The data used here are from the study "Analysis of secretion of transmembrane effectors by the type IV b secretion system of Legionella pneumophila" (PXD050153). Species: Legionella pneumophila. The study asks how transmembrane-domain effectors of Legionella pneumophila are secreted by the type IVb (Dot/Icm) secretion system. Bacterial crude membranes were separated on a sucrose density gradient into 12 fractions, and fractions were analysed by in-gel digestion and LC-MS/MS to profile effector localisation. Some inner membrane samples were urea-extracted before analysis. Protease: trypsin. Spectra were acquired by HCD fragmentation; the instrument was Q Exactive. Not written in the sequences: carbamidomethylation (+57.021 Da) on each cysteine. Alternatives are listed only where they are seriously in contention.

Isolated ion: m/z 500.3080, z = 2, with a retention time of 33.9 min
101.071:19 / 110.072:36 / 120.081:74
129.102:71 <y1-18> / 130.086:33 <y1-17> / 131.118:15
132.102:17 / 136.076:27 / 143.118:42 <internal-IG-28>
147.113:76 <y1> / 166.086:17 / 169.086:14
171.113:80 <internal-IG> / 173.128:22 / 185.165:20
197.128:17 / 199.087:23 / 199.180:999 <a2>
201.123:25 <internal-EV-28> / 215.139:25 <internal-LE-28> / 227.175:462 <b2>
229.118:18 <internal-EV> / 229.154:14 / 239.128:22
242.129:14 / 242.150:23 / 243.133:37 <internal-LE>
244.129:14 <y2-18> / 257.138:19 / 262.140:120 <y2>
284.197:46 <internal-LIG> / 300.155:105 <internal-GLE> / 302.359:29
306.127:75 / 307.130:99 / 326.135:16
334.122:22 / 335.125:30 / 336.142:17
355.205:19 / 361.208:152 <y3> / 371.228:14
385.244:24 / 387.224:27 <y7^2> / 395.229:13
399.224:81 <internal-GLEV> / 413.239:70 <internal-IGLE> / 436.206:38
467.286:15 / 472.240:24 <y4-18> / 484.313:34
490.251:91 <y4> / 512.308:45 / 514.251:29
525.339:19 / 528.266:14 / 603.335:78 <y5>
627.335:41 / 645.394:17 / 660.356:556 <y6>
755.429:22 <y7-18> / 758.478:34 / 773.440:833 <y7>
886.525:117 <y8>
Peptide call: LLIGLEVDK
Reliability: confident
Alternatives: none
Modifications: none | Elemental formula: C46H82N10O14 | Theoretical neutral mass: 998.6012 Da | Mass error: +0.2 ppm | Backbone bonds with an ion: 8 of 8 | Measured neutral mass: 998.601 Da | Order taken from the database: none